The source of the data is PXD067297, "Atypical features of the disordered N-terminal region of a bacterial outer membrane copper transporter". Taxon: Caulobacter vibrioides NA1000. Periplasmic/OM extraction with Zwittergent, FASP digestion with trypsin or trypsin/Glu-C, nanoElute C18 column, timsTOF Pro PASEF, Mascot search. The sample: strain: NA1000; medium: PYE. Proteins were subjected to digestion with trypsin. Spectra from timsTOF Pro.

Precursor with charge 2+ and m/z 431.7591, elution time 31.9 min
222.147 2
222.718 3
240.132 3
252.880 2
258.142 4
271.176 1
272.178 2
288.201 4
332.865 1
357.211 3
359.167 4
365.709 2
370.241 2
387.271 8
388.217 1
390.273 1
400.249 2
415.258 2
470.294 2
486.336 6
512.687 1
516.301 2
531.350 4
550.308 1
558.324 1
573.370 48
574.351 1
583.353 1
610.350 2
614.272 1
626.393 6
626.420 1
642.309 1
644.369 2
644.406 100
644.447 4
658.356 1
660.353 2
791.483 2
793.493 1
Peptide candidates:
* AFASVVLR: near certain
Mods: none | Chemical formula: C40H67N11O10 | Monoisotopic mass: 861.5072 Da | Mass error: -4.2 ppm | Backbone bonds with an ion: 6 of 7 | Observed mass: 861.504 Da | Cleavage: one end was not made by the enzyme | Residues the ladder does not order: L7-R8
Fragment annotation:
222.147 2 unknown
222.718 3 unknown
240.132 3 int. ASV-H2O
252.880 2 unknown
258.142 4 int. ASV
271.176 1 y2-NH3+
272.178 2 unknown
288.201 4 y2+
332.865 1 unknown
357.211 3 int. ASVV
359.167 4 b4-H2O+
365.709 2 unknown
370.241 2 y3-NH3+
387.271 8 y3+
388.217 1 unknown
390.273 1 unknown
400.249 2 unknown
415.258 2 unknown
470.294 2 unknown
486.336 6 y4+
512.687 1 unknown
516.301 2 unknown
531.350 4 unknown
550.308 1 unknown
558.324 1 unknown
573.370 48 y5+
574.351 1 unknown
583.353 1 unknown
610.350 2 unknown
614.272 1 unknown
626.393 6 y6-H2O+
626.420 1 unknown
642.309 1 unknown
644.369 2 unknown
644.406 100 y6+
644.447 4 unknown
658.356 1 unknown
660.353 2 unknown
791.483 2 y7+
793.493 1 unknown